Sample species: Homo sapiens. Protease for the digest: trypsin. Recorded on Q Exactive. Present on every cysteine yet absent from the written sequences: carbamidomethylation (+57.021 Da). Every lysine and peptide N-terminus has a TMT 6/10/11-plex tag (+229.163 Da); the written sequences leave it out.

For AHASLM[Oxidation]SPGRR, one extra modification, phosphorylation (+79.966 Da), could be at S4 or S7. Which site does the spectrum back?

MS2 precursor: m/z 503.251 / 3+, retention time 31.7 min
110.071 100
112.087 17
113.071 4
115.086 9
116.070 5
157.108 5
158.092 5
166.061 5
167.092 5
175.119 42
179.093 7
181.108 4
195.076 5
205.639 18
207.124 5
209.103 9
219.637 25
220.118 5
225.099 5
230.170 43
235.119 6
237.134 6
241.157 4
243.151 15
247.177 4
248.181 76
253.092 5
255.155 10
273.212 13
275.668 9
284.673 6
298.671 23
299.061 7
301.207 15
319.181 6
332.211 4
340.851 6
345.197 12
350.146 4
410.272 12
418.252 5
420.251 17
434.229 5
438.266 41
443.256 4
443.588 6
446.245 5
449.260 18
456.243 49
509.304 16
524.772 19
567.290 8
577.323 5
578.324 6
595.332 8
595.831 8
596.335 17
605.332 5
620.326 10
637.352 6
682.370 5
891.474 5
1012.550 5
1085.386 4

The modification is located at S7, i.e. AHASLM[Oxidation]S[Phospho]PGRR. S7, not S4, is consistent with b4++ at 298.671 and b4 at 596.335.

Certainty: 99%
Ion assignments: 175.119 y1 +R; 243.151 y4++ +PGR; 301.207 b1 +A; 438.266 b2 +H; 219.637 b2++; 509.304 b3 +A; 255.155 b3++; 596.335 b4 +S; 298.671 b4++; 157.108 y1-H2O; 158.092 y1-NH3; 420.251 b2-H2O; 578.324 b4-H2O; 273.212 a1; 410.272 a2; 181.108 HA-CO internal; 209.103 HA internal; 110.071 imm H; 112.087 imm R-NH3; 230.170 cleaved tag